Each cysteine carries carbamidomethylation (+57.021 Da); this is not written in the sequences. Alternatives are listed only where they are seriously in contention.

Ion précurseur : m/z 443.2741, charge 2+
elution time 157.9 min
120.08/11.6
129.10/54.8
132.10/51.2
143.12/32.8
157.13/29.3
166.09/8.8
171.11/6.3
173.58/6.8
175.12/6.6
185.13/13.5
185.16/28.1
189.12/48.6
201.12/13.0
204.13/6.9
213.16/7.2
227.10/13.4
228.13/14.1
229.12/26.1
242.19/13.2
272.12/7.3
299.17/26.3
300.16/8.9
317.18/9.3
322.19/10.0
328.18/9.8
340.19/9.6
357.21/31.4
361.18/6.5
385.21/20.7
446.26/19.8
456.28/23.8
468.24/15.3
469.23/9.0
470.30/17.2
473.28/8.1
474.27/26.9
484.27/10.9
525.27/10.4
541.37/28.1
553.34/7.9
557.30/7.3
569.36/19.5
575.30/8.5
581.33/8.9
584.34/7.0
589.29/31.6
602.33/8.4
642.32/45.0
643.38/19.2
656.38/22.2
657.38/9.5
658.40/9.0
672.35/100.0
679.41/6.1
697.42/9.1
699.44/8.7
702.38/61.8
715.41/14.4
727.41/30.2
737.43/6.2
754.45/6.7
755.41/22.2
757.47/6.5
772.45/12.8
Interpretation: LKDIVQGL - 0.99
Molecular formula: C40H72N10O12
Cleavages seen: 7 of 7
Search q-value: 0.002
Observed mass: 884.534 Da
Peptide ends: one end was not made by the enzyme
Order taken from the database: none
Explained peaks: 132.10 y1, 189.12 y2, 317.18 y3, 772.45 y7, 242.19 b2, 357.21 b3, 470.30 b4, 569.36 b5, 697.42 b6, 754.45 b7, 171.11 y2-H2O, 299.17 y3-H2O, 300.16 y3-NH3, 340.19 b3-NH3, 679.41 b6-H2O, 541.37 a5, 328.18 DIV internal, 456.28 KDIV internal

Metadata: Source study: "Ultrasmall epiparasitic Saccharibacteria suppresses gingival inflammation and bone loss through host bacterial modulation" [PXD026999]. Organism of origin: Schaalia odontolytica. Recorded for this sample: material: cell wall; medium: brain heart infusion (BHI) broth; time: 24 h growth; extract: mutanolysin-released cell wall proteins. Peptides were produced with trypsin as the protease. Analysis was carried out on Orbitrap Fusion.